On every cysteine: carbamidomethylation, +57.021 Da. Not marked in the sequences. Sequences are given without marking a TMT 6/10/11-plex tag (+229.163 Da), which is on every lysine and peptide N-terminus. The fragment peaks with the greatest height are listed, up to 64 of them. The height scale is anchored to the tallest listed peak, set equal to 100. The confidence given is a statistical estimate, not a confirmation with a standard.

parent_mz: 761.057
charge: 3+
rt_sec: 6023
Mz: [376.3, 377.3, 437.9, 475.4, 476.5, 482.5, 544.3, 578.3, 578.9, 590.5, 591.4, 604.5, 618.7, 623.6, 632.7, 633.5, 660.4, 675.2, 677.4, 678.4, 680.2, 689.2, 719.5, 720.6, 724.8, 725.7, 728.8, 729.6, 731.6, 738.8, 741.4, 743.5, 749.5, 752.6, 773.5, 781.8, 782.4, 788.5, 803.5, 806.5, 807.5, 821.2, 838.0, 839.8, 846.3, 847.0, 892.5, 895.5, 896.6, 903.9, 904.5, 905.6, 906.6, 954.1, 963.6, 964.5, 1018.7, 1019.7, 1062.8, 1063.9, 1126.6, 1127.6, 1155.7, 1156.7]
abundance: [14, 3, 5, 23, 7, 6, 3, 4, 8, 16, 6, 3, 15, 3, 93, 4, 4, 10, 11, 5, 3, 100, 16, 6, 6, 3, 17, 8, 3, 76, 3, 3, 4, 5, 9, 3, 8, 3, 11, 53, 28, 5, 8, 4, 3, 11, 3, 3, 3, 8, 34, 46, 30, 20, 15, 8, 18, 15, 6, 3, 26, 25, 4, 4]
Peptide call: SNMDGSAAYHLVSEDVK
Confidence: very strong
Mods: only the fixed ones; Elemental formula: C92[13C]8H159N23[15N]2O33S; Theoretical neutral mass: 2280.1462 Da; Intensity explained: 69%; Protein's organism: Homo sapiens; Stretches of unproven order: S1-D4, G5-A7
Interpreted peaks: 689.2 is b11^2 | 632.7 is b10^2 | 738.8 is b12^2 | 806.5 is y5 | 905.6 is y6 | 906.6 is y6 13C | 807.5 is y5 13C | 1126.6 is b9 | 475.4 is y2 | 1018.7 is y7 | 719.5 is y4 | 590.5 is y3 | 963.6 is b8 | 376.3 is y1 | 677.4 is b4 | 903.9 is b15^2 | 964.5 is b8 13C | 476.5 is y2 13C | 482.5 is b8^2 | 591.4 is y3 13C | 720.6 is y4 13C | 678.4 is b4 13C | 1155.7 is y8 | 578.3 is y8^2 | 1156.7 is y8 13C | 892.5 is b7 | 377.3 is y1 13C | 788.5 is y5-18

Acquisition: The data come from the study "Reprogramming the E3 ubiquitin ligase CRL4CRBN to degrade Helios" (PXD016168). The sample was taken from Homo sapiens. The proteins were cleaved with trypsin. The instrument was Orbitrap Fusion Lumos, and the fragmentation method was CID. Fragment masses are of low resolution, good to about 0.5 m/z.